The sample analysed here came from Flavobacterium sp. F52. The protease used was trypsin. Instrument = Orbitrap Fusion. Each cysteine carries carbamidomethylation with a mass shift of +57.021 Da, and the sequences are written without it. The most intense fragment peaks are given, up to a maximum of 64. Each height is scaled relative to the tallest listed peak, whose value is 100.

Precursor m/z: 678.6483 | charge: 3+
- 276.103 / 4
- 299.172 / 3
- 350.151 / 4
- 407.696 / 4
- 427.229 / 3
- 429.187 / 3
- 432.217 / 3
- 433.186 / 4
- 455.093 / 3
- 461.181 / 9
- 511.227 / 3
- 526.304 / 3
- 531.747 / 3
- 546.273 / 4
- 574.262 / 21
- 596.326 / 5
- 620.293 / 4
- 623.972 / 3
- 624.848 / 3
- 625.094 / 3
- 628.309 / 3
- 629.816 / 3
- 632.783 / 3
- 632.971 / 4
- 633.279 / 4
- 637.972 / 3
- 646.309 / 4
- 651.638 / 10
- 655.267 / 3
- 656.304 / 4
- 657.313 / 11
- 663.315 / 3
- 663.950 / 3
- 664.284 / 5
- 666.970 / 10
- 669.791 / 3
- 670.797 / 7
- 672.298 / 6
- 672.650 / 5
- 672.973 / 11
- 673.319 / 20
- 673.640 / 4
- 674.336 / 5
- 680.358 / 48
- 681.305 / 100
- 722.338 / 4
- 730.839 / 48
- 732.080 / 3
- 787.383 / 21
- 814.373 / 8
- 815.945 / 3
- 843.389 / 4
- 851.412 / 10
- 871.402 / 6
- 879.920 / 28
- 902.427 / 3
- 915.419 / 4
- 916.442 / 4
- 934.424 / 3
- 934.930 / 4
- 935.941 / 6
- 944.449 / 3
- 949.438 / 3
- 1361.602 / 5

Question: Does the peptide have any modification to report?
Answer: Yes. To be listed: oxidation on M1.

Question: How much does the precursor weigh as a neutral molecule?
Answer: It is 2032.923 Da, since (m/z − 1.00728) × 3 gives that value.

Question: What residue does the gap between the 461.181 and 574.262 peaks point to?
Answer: Gap: 113.081 | Match: leucine or isoleucine (L/I) | Residue mass: 113.084

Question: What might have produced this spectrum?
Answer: M[Oxidation]QGQIVPDSFTHGTSEQR
Estimated probability: 99%
Runners-up: none

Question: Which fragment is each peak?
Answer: b2+ = 276.103, int GQI = 299.172, y7++ = 407.696, int QGQI = 427.229, y3+ = 432.217, a4+ = 433.186, b4+ = 461.181, y9++ = 531.747, b5+ = 574.262, y5+ = 620.293, y11++ = 632.783, y11++ 13C = 633.279, b6-NH3+ = 656.304, precursor-CH4SO+++ = 657.313, b12-NH3++ = 670.797, y12-H2O++ = 672.298, precursor-H2O+++ = 672.650, precursor-NH3+++ = 672.973, y12++ = 681.305, y13-NH3++ = 722.338, y13++ = 730.839, y14++ = 787.383, y7+ = 814.373, y15++ = 851.412, y16-NH3++ = 871.402, y16++ = 879.920, y8+ = 915.419, y17-H2O++ = 934.930, y12+ = 1361.602

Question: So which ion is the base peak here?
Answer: At m/z 681.305: y12++, corresponding to the last 12 residues (PDSFTHGTSEQR), charge 2+.

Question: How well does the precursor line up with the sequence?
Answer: The theoretical m/z is 678.6497, which gives an error of -2.1 ppm.